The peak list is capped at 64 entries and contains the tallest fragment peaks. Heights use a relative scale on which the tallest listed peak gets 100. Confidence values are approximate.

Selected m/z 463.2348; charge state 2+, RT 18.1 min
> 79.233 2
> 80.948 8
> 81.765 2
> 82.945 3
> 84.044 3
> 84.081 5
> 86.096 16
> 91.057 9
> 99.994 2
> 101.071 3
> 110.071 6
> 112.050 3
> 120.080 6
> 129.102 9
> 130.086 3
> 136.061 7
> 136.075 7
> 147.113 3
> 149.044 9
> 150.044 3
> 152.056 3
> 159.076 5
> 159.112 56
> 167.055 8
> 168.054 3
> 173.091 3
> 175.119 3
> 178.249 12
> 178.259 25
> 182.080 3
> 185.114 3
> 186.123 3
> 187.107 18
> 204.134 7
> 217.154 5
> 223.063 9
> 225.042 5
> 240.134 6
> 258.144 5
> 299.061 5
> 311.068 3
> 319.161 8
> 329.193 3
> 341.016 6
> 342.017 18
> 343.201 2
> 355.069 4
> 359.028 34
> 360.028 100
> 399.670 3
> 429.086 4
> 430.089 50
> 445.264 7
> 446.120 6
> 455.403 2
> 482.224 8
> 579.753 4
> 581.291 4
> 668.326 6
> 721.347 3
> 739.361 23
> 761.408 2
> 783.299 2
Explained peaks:
* 147.11 = y1
* 204.13 = y2
* 319.16 = y3
* 482.22 = y4
* 581.29 = y5
* 668.33 = y6
* 739.36 = y7
* 187.11 = b2
* 258.14 = b3
* 129.10 = y1-H2O
* 130.09 = y1-NH3
* 186.12 = y2-H2O
* 721.35 = y7-H2O
* 240.13 = b3-H2O
* 159.11 = a2
* 84.08 = Imm-K-NH3
* 136.08 = Imm-Y
Peptide: SVASVYDGK
Confidence: confident, 99%
PTMs: none; Monoisotopic mass: 924.4553 Da; Matched intensity: 29%; Protein: Serum paraoxonase/arylesterase 2 (PON2, Q15165); Organism: Homo sapiens; Specificity: one end was not made by the enzyme; Residues whose order the peaks leave open: S1-V2

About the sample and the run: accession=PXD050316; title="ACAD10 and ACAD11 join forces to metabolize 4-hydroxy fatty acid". Sample species: Homo sapiens. Sample details: material: cell lysate affinity pull-down; extract: anti-HA pull-down. Cleavage enzyme: trypsin. The instrument was Orbitrap Fusion Lumos, and the fragmentation method was HCD.